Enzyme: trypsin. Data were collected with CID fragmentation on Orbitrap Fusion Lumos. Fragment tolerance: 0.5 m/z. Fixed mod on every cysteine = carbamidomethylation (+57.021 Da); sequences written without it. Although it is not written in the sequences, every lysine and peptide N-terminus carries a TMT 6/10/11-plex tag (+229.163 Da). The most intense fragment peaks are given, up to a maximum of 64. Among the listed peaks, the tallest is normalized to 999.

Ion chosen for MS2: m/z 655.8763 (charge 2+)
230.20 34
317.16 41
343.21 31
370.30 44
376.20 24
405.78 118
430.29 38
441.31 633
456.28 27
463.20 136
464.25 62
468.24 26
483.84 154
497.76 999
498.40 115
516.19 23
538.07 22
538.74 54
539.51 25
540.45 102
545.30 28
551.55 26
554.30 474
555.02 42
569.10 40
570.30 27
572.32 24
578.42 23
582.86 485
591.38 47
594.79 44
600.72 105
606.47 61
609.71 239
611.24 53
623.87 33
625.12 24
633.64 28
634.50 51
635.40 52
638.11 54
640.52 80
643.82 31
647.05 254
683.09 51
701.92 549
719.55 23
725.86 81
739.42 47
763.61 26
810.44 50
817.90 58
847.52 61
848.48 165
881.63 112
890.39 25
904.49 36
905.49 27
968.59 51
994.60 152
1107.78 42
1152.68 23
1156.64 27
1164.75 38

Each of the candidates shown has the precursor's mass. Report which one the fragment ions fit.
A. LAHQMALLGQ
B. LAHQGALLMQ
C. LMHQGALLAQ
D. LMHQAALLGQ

Pick D, LMHQAALLGQ. Ion matches (b and y): 15 for A, 5 for B, 7 for C and 17 for D.

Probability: 99%
Interpreted peaks:
317.16	y3
343.21	b1
405.78	b5++
430.29	y4
441.31	b6++
456.28	b2-H2O
497.76	b7++
554.30	b8++
572.32	y6
582.86	b9++
611.24	b3
647.05	p-H2O++
739.42	b4
810.44	b5
881.63	b6
968.59	y9
994.60	b7
1107.78	b8
1164.75	b9